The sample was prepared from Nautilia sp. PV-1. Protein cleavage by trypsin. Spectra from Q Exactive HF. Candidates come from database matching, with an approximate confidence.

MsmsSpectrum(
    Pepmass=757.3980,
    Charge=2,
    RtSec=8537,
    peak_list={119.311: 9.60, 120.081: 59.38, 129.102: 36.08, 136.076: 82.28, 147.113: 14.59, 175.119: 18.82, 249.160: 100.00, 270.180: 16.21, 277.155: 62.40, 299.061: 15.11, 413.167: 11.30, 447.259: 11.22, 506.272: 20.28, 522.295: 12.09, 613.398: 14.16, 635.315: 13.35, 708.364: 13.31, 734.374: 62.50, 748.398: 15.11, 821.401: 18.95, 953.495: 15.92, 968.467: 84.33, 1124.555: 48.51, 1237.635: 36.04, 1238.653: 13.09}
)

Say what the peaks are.
- a(2), 249.160
- y(8), 968.467
- immonium Y, 136.076
- y(6), 734.374
- b(2), 277.155
- immonium F, 120.081
- y(10), 1124.555
- y(1)-18, 129.102
- y(11), 1237.635
- y(7), 821.401
- internal LGV, 270.180
- prec-18^2, 748.398
- y(1), 147.113
- b(11), 1238.653
- y(4), 522.295
- b(4), 447.259

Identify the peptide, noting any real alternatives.
YLLGVFSPDFVEK (firm, 99%)

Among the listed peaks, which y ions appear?
y1, y4, y6, y7, y8, y10 and y11.

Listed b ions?
b2, b4 and b11.

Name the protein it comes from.
Anthranilate phosphoribosyltransferase (trpD, B9L981, Nautilia profundicola), residues 179 to 191.